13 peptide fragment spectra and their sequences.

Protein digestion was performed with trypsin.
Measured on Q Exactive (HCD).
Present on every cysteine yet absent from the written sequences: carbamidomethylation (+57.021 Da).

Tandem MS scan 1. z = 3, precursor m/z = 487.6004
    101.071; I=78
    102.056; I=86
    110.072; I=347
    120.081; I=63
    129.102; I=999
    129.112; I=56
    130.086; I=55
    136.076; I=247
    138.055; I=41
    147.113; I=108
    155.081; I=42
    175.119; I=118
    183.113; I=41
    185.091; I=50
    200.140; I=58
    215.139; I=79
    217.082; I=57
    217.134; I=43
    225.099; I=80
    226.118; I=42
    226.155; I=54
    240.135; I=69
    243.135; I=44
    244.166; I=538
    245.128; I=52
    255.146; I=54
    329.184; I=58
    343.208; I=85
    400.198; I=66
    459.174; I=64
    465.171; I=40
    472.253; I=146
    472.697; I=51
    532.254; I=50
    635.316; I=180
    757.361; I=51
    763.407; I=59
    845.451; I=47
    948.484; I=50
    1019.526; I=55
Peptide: AKELAGQKYEAPR
Conf.: 0.99
Fragment matches: 175.119 [y1]; 343.208 [y3]; 472.253 [y4]; 635.316 [y5]; 763.407 [y6]; 948.484 [y8]; 1019.526 [y9]; 200.140 [b2]; 329.184 [b3]; 255.146 [y2-NH3]; 183.113 [b2-NH3]; 101.071 [imm Q]; 102.056 [imm E]; 129.112 [imm R]; 136.076 [imm Y]

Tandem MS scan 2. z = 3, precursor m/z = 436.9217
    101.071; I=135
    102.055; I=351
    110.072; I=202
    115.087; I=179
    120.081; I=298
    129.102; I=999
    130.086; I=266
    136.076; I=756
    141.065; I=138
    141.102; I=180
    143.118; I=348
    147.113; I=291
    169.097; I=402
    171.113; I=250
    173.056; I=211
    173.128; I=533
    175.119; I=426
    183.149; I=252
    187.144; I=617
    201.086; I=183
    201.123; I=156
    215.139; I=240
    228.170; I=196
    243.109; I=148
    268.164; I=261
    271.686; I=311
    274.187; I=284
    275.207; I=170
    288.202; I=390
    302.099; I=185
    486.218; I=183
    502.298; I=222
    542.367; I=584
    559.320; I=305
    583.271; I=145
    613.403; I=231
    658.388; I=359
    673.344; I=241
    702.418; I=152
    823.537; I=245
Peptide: LGDEAPIAPAVKK
Conf.: 0.99
Fragment matches: 147.113 [y1]; 275.207 [y2]; 542.367 [y5]; 271.686 [y5 2+]; 613.403 [y6]; 823.537 [y8]; 171.113 [b2]; 486.218 [b5]; 583.271 [b6]; 129.102 [y1-H2O]; 130.086 [y1-NH3]; 143.118 [a2]; 268.164 [internal PAV]; 302.099 [internal GDE]; 102.055 [imm E]

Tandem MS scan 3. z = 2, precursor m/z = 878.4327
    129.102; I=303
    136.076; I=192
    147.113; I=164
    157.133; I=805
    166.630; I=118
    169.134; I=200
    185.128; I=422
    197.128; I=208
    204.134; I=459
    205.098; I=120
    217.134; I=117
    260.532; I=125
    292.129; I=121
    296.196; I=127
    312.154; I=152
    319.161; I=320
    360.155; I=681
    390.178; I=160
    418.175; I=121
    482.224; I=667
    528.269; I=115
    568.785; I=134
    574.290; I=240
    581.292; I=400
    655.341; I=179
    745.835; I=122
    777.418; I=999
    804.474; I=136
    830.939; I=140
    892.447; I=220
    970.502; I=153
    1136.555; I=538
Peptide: AIFGSGSPFDPVVYDGK
Conf.: 0.99
Fragment matches: 147.113 [y1]; 204.134 [y2]; 319.161 [y3]; 482.224 [y4]; 581.292 [y5]; 777.418 [y7]; 892.447 [y8]; 1136.555 [y10]; 568.785 [y10 2+]; 185.128 [b2]; 129.102 [y1-H2O]; 157.133 [a2]; 169.134 [internal PV-CO]; 197.128 [internal PV]; 205.098 [internal FG]; 292.129 [internal FGS]; 296.196 [internal PVV]; 312.154 [internal DPV]; 360.155 [internal PFD]; 574.290 [internal PVVYD]; 655.341 [internal PFDPVV]; 136.076 [imm Y]

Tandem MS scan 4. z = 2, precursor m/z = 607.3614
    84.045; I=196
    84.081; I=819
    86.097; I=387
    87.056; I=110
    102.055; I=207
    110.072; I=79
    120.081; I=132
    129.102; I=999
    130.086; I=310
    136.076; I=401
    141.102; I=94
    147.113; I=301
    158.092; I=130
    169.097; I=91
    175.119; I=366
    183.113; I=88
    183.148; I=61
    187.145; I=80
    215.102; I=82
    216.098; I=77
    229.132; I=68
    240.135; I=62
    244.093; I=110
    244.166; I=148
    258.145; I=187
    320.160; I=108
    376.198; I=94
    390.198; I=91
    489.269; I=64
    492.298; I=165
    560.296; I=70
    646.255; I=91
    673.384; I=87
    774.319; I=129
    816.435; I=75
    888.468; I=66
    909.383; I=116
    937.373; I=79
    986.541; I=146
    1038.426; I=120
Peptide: KVLAELAVNEK
Conf.: 0.99
Fragment matches: 147.113 [y1]; 390.198 [y3]; 489.269 [y4]; 560.296 [y5]; 673.384 [y6]; 986.541 [y9]; 129.102 [y1-H2O]; 130.086 [y1-NH3]; 258.145 [y2-H2O]; 84.045 [imm E-H2O]; 84.081 [imm K-NH3]; 86.097 [imm L/I]; 87.056 [imm N]; 102.055 [imm E]

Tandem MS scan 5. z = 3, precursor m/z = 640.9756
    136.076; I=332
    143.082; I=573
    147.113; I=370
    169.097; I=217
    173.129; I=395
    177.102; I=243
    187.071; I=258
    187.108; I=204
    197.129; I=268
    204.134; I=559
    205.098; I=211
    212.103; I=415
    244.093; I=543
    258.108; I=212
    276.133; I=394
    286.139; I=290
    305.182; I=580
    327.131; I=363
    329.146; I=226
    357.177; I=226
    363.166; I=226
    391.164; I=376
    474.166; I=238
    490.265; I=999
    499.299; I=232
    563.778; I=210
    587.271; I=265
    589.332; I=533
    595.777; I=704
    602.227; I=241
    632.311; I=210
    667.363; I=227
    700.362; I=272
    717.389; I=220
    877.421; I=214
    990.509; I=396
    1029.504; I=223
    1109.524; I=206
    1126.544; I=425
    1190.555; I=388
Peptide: AAVDAGFVPNDM[+15.9949]QVGQTGK
Conf.: 0.99
Fragment matches: 147.113 [y1]; 204.134 [y2]; 305.182 [y3]; 490.265 [y5]; 589.332 [y6]; 717.389 [y7]; 1190.555 [y11]; 595.777 [y11 2+]; 143.082 [b2]; 357.177 [b4]; 632.311 [b7]; 187.108 [y2-NH3]; 700.362 [y7-NH3]; 1029.504 [y10-CH4SO]; 1126.544 [y11-CH4SO]; 563.778 [y11-CH4SO 2+]; 587.271 [y11-NH3 2+]; 177.102 [internal GF-CO]; 187.071 [internal DA]; 197.129 [internal VP]; 205.098 [internal GF]; 212.103 [internal PN]; 244.093 [internal DAG]; 276.133 [internal AGF]; 286.139 [internal AVD]; 327.131 [internal PND]; 391.164 [internal DAGF]; 474.166 [internal PNDM[+15.9949]]; 602.227 [internal PNDM[+15.9949]Q]

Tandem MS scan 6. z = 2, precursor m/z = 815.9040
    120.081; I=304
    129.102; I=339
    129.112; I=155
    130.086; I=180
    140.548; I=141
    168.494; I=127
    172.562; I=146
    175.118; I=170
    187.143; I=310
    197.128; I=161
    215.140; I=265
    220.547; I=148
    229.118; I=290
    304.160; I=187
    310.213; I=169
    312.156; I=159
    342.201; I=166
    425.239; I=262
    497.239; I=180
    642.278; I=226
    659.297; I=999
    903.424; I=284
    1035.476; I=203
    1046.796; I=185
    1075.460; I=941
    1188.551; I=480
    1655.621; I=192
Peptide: LDLTLGDMIPEEER
Conf.: 0.99
Fragment matches: 175.118 [y1]; 304.160 [y2]; 659.297 [y5]; 903.424 [y7]; 1075.460 [y9]; 1188.551 [y10]; 229.118 [b2]; 342.201 [b3]; 425.239 [b4-H2O]; 187.143 [internal LT-CO]; 197.128 [internal LT-H2O]; 215.140 [internal LT]; 129.112 [imm R]

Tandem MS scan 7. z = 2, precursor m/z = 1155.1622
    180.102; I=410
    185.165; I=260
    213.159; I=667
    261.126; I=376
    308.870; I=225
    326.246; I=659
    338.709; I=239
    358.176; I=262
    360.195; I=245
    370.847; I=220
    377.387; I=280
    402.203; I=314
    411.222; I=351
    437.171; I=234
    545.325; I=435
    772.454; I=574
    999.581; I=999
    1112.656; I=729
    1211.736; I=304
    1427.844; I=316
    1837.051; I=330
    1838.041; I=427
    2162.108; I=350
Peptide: VILM[+15.9949]PLEASQVIGAVGGIGEIVK
Conf.: 0.90
Fragment matches: 545.325 [y5]; 772.454 [y8]; 999.581 [y11]; 1112.656 [y12]; 1211.736 [y13]; 1837.051 [y19]; 213.159 [b2]; 326.246 [b3]; 185.165 [a2]; 261.126 [internal LM[+15.9949]]; 358.176 [internal LM[+15.9949]P]; 411.222 [internal PLEA]; 1838.041 [y19 isotope]

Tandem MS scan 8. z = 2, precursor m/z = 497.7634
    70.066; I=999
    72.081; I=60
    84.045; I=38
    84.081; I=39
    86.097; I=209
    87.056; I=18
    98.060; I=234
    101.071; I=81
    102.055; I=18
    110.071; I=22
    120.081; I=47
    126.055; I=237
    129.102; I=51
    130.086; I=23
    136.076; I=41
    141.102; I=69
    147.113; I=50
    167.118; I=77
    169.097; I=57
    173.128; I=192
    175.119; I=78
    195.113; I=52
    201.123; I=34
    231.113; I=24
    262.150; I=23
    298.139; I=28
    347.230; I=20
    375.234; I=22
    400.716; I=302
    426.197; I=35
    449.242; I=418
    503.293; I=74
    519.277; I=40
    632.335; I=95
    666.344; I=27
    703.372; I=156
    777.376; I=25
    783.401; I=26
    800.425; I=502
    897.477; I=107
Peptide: SLQFGDSLK
Conf.: 0.90
Fragment matches: 147.113 [y1]; 347.230 [y3]; 519.277 [y5]; 666.344 [y6]; 201.123 [b2]; 129.102 [y1-H2O]; 130.086 [y1-NH3]; 777.376 [y7-NH3]; 173.128 [a2]; 84.045 [imm Q-NH3]; 84.081 [imm K-NH3]; 86.097 [imm L/I]; 101.071 [imm Q]; 120.081 [imm F]

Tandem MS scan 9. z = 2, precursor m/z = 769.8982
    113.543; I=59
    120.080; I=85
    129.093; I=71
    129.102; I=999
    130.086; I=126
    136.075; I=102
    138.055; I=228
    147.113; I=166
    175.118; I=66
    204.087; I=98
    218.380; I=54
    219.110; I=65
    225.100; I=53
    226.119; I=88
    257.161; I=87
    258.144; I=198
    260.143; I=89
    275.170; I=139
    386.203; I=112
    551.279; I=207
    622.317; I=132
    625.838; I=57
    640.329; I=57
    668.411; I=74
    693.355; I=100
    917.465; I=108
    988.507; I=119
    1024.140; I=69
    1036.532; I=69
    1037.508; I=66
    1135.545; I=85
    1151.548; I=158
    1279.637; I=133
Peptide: KMKDTELAAFEQK
Conf.: 0.99
Fragment matches: 147.113 [y1]; 275.170 [y2]; 551.279 [y4]; 622.317 [y5]; 693.355 [y6]; 1036.532 [y9]; 1151.548 [y10]; 1279.637 [y11]; 640.329 [y11 2+]; 260.143 [b2]; 917.465 [b8]; 988.507 [b9]; 129.102 [y1-H2O]; 130.086 [y1-NH3]; 257.161 [y2-H2O]; 258.144 [y2-NH3]; 386.203 [y3-H2O]; 219.110 [internal AF]; 120.080 [imm F]

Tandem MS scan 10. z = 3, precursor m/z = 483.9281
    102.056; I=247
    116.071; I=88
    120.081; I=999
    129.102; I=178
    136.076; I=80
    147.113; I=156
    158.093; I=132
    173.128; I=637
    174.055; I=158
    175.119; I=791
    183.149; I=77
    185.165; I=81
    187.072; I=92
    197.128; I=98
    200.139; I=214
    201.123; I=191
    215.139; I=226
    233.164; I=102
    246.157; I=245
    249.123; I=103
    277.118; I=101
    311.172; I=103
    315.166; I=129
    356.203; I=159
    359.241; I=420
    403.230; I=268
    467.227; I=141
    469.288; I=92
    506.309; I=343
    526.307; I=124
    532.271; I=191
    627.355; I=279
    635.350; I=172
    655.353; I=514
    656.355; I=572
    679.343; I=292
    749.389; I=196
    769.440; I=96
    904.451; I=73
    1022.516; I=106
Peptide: TVNLTTANEFIAR
Conf.: 0.99
Fragment matches: 175.119 [y1]; 246.157 [y2]; 359.241 [y3]; 506.309 [y4]; 635.350 [y5]; 749.389 [y6]; 1022.516 [y9]; 201.123 [b2]; 315.166 [b3]; 158.093 [y1-NH3]; 904.451 [y8-NH3]; 173.128 [a2]; 197.128 [internal LT-H2O]; 215.139 [internal LT]; 249.123 [internal EF-CO]; 277.118 [internal EF]; 102.056 [imm E]; 120.081 [imm F]

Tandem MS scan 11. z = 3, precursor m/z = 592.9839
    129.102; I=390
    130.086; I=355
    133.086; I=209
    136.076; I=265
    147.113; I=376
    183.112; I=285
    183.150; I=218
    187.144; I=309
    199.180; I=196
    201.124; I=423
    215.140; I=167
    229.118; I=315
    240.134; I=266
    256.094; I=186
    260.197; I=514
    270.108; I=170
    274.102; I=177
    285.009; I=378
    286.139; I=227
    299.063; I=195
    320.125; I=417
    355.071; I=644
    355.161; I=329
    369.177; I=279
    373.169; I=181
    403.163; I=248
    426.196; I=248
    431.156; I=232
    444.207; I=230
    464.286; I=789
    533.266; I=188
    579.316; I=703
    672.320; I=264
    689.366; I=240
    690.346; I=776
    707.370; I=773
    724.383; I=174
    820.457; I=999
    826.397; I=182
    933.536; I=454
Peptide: LDGTVADATLLQDGFLK
Conf.: 0.99
Fragment matches: 147.113 [y1]; 260.197 [y2]; 464.286 [y4]; 579.316 [y5]; 707.370 [y6]; 820.457 [y7]; 933.536 [y8]; 229.118 [b2]; 286.139 [b3]; 672.320 [b7]; 129.102 [y1-H2O]; 130.086 [y1-NH3]; 689.366 [y6-H2O]; 690.346 [y6-NH3]; 369.177 [b4-H2O]; 826.397 [b9-H2O]; 201.124 [a2]; 187.144 [internal TL-CO]; 215.140 [internal TL]; 256.094 [internal DGT-H2O]; 274.102 [internal DGT]; 320.125 [internal DGF]; 373.169 [internal DGTV]

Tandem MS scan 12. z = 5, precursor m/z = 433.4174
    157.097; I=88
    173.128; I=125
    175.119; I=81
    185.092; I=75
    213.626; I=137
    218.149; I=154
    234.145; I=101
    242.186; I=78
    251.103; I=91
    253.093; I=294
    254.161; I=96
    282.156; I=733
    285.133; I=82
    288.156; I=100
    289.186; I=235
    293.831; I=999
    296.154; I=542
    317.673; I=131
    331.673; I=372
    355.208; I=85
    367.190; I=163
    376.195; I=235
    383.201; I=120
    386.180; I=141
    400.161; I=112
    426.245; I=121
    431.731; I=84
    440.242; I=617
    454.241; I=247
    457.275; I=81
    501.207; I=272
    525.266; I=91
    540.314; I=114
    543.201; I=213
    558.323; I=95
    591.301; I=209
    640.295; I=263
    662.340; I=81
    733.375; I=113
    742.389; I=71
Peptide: LKTFHDPSQDDPREAHAAK
Conf.: 0.90
Fragment matches: 218.149 [y2]; 289.186 [y3]; 426.245 [y4]; 213.626 [y4 2+]; 440.242 [y8 2+]; 293.831 [y8 3+]; 242.186 [b2]; 742.389 [b6]; 383.201 [y7-NH3 2+]; 431.731 [y8-NH3 2+]; 386.180 [internal TFH]; 400.161 [internal FHD]; 454.241 [internal PREA]; 501.207 [internal TFHD]; 543.201 [internal PSQDD]; 591.301 [internal PREAH]; 662.340 [internal PREAHA]

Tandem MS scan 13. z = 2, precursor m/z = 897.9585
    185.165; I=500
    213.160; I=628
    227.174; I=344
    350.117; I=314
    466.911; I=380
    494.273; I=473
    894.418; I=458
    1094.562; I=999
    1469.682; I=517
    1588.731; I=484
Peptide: VLLMDEPFGALDAFTR
Conf.: 0.90
Fragment matches: 494.273 [y4]; 1094.562 [y10]; 1469.682 [y13]; 213.160 [b2]; 185.165 [a2]; 227.174 [internal LL]